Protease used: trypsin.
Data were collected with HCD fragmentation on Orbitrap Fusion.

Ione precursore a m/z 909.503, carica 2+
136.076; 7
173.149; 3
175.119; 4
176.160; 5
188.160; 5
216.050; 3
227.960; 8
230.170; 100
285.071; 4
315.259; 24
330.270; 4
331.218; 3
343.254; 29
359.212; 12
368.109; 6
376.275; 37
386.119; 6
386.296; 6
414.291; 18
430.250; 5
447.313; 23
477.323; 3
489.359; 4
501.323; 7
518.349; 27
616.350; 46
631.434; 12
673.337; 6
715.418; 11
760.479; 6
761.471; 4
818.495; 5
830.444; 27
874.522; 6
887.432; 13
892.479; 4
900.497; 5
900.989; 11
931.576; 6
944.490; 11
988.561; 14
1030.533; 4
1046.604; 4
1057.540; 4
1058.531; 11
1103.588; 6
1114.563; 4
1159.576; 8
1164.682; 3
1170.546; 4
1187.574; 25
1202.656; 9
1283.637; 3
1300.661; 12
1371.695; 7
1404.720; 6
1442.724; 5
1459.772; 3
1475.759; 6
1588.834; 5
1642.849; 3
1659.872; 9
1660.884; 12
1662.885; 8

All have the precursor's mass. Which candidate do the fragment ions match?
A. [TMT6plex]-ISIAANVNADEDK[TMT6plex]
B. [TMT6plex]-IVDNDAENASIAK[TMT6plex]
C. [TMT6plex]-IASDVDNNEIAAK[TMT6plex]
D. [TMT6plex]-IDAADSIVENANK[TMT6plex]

[TMT6plex]-IASDVDNNEIAAK[TMT6plex], candidate C. Matched b and y ions by option: 4 for A, 6 for B, 23 for C and 4 for D.

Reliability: confident
Peak identities: 230.170 [intact tag]; 315.259 [a1]; 343.254 [b1]; 376.275 [y1]; 386.296 [a2]; 414.291 [b2]; 447.313 [y2]; 501.323 [b3]; 518.349 [y3]; 616.350 [b4]; 631.434 [y4]; 715.418 [b5]; 760.479 [y5]; 830.444 [b6]; 874.522 [y6]; 900.497 [parent-H2O 2+]; 900.989 [parent-NH3 2+]; 944.490 [b7]; 988.561 [y7]; 1030.533 [a8]; 1058.531 [b8]; 1103.588 [y8]; 1159.576 [a9]; 1170.546 [b9-NH3]; 1187.574 [b9]; 1202.656 [y9]; 1283.637 [b10-NH3]; 1300.661 [b10]; 1371.695 [b11]; 1404.720 [y11]; 1442.724 [b12]; 1475.759 [y12]